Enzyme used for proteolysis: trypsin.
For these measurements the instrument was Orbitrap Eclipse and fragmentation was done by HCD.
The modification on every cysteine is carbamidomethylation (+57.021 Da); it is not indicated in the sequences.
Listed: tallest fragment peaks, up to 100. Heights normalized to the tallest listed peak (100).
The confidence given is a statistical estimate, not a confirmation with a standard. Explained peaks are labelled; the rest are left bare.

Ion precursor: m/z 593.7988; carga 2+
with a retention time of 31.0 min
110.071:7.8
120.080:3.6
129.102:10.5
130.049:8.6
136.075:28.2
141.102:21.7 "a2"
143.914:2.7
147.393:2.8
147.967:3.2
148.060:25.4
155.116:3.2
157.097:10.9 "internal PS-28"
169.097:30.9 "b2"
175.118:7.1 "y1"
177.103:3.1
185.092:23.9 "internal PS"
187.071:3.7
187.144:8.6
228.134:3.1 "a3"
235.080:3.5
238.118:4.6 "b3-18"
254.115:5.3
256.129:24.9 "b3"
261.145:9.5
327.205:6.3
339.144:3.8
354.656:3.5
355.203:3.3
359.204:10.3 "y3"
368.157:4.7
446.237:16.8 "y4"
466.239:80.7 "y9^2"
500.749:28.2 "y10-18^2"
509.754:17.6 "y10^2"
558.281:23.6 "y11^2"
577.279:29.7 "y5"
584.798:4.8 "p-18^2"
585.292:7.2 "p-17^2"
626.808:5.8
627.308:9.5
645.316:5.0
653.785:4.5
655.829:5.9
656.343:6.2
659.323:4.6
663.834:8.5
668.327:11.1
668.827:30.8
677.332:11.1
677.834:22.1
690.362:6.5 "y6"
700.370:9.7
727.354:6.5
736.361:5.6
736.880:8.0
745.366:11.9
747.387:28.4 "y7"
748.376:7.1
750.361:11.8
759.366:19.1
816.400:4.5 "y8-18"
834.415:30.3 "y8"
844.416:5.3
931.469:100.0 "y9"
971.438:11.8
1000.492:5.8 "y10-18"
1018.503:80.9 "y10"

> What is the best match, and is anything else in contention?
#1 APSPSGLMSPSR (prob. 0.99)

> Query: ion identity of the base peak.
m/z 931.469 is due to y9, that is, the last 9 residues (PSGLMSPSR), charge 1+.

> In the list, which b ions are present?
b2 and b3.